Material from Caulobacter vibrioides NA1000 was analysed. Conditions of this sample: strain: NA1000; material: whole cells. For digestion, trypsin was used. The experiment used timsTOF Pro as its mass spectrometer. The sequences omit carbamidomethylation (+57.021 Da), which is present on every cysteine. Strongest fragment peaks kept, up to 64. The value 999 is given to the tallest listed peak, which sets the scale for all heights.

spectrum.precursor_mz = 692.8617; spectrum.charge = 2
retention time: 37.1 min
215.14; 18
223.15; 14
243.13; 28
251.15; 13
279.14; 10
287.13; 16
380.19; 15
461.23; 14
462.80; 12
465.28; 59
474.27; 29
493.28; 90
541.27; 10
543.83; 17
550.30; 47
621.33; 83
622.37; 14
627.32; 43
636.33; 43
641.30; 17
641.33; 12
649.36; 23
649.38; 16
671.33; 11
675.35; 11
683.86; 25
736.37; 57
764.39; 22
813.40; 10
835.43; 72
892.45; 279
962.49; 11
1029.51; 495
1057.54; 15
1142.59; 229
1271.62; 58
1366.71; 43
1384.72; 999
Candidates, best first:
  IELHGVDFLGER, very high
Monoisotopic mass: 1383.7147 Da | Error: -4.2 ppm | Explained intensity: 93% | Bond coverage: 8 of 11 | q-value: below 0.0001 | Protein match: NAD/mycothiol-dependent formaldehyde dehydrogenase (CCNA_03124, A0A0H3CBH0) | Species: Caulobacter vibrioides | Neutral mass: 1383.709 Da
Assignments: 215.14 a2, 223.15 LH-28 internal, 243.13 b2, 251.15 LH internal, 287.13 y2-17, 380.19 ELH internal, 465.28 a4, 474.27 y4, 493.28 b4, 550.30 b5, 621.33 y5, 627.32 y11-18^2, 636.33 y11^2, 649.36 b6, 683.86 prec-18^2, 736.37 y6, 764.39 b7, 835.43 y7, 892.45 y8, 1029.51 y9, 1142.59 y10, 1271.62 y11, 1384.72 prec